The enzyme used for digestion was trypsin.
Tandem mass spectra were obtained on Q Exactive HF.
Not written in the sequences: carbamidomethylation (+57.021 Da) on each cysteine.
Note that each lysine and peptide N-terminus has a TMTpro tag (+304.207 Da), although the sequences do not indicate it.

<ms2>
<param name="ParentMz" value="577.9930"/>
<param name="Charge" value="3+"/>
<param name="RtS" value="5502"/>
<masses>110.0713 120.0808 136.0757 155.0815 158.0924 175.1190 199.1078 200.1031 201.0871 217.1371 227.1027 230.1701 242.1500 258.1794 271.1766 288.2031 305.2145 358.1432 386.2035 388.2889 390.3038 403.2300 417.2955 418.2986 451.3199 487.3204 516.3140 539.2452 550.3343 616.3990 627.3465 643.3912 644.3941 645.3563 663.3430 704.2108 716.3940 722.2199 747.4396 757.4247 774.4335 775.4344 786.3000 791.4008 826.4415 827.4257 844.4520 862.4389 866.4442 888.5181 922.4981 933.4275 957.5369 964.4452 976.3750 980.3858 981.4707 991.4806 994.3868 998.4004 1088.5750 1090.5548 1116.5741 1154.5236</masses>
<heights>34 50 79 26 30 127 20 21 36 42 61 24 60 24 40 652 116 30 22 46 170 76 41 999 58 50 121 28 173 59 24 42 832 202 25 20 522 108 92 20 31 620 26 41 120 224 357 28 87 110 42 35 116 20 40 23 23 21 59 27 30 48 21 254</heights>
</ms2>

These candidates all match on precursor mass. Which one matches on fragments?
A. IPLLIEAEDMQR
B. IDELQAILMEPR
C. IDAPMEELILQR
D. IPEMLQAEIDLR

Best fit: D
b and y ions with a match: 2 for A, 3 for B, 3 for C and 13 for D.

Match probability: 0.99
What each peak is:
| m/z | ion |
|---|---|
| 158.0924 | y1-NH3 |
| 175.1190 | y1 |
| 199.1078 | int PE-CO |
| 200.1031 | int QA |
| 201.0871 | int AE |
| 227.1027 | int PE |
| 242.1500 | int LQ |
| 271.1766 | y2-NH3 |
| 288.2031 | y2 |
| 305.2145 | whole tag |
| 358.1432 | int PEM |
| 386.2035 | y3-NH3 |
| 390.3038 | a1 |
| 403.2300 | y3 |
| 418.2986 | b1 |
| 516.3140 | y4 |
| 616.3990 | a3 |
| 627.3465 | y5-H2O |
| 644.3941 | b3 |
| 645.3563 | y5 |
| 716.3940 | y6 |
| 747.4396 | a4 |
| 757.4247 | b4-H2O |
| 775.4344 | b4 |
| 826.4415 | y7-H2O |
| 827.4257 | y7-NH3 |
| 844.4520 | y7 |
| 888.5181 | b5 |
| 957.5369 | y8 |
| 1088.5750 | y9 |